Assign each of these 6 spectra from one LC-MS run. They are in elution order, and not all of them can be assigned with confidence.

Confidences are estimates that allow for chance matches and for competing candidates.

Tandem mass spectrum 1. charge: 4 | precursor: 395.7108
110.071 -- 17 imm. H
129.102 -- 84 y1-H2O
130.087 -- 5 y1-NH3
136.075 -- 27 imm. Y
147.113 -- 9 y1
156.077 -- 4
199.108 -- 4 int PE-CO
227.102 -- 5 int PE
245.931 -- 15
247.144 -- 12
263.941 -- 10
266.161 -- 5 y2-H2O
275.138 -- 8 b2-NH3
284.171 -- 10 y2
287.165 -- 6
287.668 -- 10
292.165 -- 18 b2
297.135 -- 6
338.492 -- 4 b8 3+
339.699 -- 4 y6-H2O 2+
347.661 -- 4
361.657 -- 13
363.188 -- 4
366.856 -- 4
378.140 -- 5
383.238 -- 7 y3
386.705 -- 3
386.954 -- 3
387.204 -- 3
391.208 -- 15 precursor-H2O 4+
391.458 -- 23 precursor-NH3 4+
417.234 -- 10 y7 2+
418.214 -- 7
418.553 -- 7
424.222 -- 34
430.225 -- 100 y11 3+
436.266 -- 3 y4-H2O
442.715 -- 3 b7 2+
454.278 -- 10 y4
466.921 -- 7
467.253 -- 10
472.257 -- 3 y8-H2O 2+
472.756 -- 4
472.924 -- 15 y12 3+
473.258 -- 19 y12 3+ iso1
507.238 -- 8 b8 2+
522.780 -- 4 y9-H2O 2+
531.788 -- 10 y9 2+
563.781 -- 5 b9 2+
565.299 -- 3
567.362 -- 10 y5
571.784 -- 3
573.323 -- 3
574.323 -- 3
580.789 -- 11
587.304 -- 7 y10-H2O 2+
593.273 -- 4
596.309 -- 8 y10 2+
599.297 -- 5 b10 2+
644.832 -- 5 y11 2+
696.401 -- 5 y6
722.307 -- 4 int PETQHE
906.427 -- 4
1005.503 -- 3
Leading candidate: YKPETQHELAVHK [99%]

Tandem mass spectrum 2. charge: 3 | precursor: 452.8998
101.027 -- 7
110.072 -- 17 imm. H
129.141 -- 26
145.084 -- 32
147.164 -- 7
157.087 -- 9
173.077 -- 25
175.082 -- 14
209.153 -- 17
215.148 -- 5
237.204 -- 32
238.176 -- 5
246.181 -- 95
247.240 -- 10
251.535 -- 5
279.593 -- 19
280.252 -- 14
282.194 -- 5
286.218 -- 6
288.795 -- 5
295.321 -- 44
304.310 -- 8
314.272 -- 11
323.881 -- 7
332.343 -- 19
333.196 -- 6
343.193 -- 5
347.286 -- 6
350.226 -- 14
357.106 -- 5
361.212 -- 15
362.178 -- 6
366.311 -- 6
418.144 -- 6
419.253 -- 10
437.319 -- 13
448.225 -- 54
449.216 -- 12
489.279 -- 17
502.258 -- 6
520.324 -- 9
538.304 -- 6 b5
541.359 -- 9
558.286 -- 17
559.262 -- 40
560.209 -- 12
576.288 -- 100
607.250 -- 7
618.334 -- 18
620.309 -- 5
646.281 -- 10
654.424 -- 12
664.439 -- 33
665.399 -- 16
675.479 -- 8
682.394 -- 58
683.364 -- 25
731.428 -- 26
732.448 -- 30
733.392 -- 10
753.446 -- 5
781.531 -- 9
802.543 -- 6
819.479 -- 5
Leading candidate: HVLSTSGVQSDAR [60%]

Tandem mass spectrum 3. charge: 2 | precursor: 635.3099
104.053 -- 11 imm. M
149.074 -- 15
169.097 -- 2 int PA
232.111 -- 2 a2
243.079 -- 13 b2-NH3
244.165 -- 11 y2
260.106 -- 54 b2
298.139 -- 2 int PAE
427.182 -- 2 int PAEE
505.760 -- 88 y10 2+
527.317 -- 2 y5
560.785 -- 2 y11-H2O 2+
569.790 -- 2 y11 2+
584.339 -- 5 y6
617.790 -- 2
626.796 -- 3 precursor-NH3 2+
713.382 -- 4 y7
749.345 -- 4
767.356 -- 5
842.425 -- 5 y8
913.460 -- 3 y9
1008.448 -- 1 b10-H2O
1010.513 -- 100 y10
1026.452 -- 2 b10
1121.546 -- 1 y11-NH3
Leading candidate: MQPAEEGPSVPK [99%]

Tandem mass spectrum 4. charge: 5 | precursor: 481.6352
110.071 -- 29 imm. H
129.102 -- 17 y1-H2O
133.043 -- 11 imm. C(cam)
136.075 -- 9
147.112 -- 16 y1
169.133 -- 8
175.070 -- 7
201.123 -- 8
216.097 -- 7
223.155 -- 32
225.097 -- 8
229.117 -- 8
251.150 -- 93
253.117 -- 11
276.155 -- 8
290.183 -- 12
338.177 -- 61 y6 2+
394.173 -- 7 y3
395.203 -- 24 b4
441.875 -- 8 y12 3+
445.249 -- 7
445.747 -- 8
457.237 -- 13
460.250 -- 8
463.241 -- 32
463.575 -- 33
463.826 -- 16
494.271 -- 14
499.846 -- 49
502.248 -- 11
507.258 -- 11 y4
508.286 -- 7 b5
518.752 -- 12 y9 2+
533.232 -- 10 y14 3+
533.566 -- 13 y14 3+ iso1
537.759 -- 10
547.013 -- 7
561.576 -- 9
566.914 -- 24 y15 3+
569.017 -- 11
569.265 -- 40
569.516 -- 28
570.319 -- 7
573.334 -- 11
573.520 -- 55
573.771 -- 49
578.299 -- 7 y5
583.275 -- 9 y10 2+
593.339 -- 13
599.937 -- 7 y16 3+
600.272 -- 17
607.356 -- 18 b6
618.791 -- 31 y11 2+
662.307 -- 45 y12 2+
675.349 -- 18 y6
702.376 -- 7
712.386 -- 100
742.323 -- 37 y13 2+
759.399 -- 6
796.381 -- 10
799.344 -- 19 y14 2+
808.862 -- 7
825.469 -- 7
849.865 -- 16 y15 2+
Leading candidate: LGSHLVVTNC(cam)SAEHSHPALSC(cam)K [99%]

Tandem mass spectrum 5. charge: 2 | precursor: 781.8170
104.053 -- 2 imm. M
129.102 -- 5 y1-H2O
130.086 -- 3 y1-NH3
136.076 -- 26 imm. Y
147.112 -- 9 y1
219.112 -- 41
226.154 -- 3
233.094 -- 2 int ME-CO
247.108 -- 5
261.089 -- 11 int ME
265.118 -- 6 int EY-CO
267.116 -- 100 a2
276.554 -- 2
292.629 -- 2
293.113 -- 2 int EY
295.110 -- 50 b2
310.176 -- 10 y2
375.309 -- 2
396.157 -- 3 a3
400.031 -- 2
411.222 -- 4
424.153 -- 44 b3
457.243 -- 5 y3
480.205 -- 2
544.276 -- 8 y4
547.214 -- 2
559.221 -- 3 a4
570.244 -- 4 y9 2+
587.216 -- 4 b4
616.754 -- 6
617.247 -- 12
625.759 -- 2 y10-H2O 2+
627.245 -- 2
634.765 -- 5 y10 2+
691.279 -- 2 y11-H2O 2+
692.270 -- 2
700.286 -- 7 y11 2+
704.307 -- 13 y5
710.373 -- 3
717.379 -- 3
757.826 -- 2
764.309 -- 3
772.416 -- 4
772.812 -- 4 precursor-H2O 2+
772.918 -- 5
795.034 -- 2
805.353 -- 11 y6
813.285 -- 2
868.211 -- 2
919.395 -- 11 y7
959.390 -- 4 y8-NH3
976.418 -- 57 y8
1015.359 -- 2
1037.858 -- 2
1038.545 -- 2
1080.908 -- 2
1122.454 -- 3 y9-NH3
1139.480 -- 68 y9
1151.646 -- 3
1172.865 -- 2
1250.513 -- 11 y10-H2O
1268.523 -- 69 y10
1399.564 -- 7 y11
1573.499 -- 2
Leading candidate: YMEYGNTC(cam)SFYK [99%]

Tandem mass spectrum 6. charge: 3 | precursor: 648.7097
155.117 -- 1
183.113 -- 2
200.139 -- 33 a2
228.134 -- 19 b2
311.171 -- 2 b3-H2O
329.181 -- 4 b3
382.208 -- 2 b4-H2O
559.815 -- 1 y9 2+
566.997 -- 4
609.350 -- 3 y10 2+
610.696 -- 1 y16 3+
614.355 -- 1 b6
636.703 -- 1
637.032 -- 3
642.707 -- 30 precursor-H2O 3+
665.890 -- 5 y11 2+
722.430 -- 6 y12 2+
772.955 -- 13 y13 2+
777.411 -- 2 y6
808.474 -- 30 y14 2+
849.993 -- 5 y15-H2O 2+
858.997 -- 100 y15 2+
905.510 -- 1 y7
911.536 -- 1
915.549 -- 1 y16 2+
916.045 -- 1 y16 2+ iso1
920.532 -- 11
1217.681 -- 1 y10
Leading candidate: NLTATLIVNVKPQIYEK [99%]

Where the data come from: Fragmentation | HCD. These are synthetic peptides, not a digest.